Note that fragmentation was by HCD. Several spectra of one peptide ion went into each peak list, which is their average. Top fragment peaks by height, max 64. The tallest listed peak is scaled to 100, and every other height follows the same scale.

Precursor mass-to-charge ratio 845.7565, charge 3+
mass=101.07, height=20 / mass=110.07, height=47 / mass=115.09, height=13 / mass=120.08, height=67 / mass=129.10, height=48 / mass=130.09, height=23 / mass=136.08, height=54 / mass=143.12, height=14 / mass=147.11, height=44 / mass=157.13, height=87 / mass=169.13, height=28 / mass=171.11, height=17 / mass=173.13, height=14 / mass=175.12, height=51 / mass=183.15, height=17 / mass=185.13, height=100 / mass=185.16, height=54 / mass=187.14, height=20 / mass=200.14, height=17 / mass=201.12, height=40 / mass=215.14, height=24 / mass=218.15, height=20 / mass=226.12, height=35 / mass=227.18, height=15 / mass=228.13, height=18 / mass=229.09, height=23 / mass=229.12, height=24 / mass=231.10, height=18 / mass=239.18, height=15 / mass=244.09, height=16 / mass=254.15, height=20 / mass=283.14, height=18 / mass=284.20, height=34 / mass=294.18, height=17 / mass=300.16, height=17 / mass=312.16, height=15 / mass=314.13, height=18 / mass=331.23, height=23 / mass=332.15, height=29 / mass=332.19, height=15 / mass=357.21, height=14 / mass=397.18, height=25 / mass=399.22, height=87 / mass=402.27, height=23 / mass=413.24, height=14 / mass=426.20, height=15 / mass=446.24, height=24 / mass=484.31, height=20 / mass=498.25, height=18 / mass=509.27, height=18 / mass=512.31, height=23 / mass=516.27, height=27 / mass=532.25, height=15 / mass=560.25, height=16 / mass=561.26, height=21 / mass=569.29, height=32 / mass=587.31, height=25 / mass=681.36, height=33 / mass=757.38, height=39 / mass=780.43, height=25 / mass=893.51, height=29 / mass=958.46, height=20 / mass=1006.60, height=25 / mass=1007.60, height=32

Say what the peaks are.
185.13 (b_2); 157.13 (a_2); 399.22 (b_4); 120.08 (immonium F); 136.08 (immonium Y); 129.10 (y_1-18); 147.11 (y_1); 201.12 (y_2-17); 757.38 (y_7); 226.12 (internal-PQ); 284.20 (b_3); 893.51 (b_9); 397.18 (internal-PQGN); 229.12 (internal-DI); 446.24 (y_4); 130.09 (y_1-17); 512.31 (b_5); 229.09 (internal-NN); 561.26 (y_5); 958.46 (y_10); 218.15 (y_2); 484.31 (a_5); 101.07 (immonium Q); 283.14 (internal-PQG); 200.14 (y_2-18); 560.25 (internal-PQGNY); 426.20 (internal-PVDN); 312.16 (internal-PVD); 332.19 (y_3)

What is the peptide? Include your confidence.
{"ALVDIVPQGNYFLM[+15.9949]GGSPVDNNAK": "near certain"}

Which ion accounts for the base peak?
At m/z 185.13: b_2, corresponding to the first 2 residues (AL), charge 1+.

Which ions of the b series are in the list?
b2, b3, b4, b5 and b9.